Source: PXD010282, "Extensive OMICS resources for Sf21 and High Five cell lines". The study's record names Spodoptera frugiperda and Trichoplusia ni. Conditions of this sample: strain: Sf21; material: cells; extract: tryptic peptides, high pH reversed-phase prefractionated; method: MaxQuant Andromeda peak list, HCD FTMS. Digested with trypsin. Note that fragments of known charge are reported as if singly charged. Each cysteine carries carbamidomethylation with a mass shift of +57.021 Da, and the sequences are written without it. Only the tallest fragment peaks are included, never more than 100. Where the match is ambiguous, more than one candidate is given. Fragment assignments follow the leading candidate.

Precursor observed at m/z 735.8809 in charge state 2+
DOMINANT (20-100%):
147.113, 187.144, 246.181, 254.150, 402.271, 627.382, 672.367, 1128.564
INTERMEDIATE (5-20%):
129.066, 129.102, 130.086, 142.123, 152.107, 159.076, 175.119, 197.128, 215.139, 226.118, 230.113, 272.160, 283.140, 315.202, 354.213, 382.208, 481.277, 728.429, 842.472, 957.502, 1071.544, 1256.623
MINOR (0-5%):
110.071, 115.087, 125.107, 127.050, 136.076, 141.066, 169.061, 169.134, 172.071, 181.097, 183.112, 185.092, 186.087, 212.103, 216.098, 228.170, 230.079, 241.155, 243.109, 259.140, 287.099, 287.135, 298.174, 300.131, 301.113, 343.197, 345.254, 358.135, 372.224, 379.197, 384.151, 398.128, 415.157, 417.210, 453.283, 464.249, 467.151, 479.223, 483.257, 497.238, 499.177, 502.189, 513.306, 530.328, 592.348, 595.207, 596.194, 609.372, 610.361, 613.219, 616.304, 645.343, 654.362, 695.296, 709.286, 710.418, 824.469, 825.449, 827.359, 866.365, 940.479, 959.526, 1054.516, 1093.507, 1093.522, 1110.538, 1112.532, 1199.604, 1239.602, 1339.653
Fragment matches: 129.066 int. GA, 129.102 y1-H2O, 130.086 y1-NH3, 141.066 int. TG-H2O, 147.113 y1, 159.076 int. TG, 172.071 int. GN, 186.087 int. QG, 187.144 a2, 197.128 b2-H2O, 212.103 int. TGA-H2O, 215.139 b2, 216.098 int. NT, 226.118 int. PQ, 228.170 y2-H2O, 230.079 int. ND, 230.113 int. TGA, 243.109 int. AGN, 246.181 y2, 254.150 b3-H2O, 272.160 b3, 283.140 int. PQG, 287.099 int. GND, 287.135 int. TGAG, 300.131 int. GAGN, 315.202 a4, 343.197 b4, 358.135 int. AGND, 382.208 b5-H2O, 402.271 y4, 481.277 int. PQGVV, 497.238 b6-NH3, 513.306 y5-NH3, 530.328 y5, 610.361 y6-NH3, 627.382 y6, 710.418 y7-H2O, 728.429 y7, 824.469 y8-H2O, 825.449 y8-NH3, 827.359 b9-NH3, 842.472 y8, 940.479 y9-NH3, 957.502 y9, 1054.516 y10-NH3, 1071.544 y10, 1128.564 y11, 1199.604 y12, 1239.602 y13-NH3, 1256.623 y13, 1339.653 y14-H2O
ID: LTGAGNDNTPQGVVK, probability 99%
Formula: C61H103N19O23 | Calculated mass: 1469.7474 Da | Matched intensity: 68% | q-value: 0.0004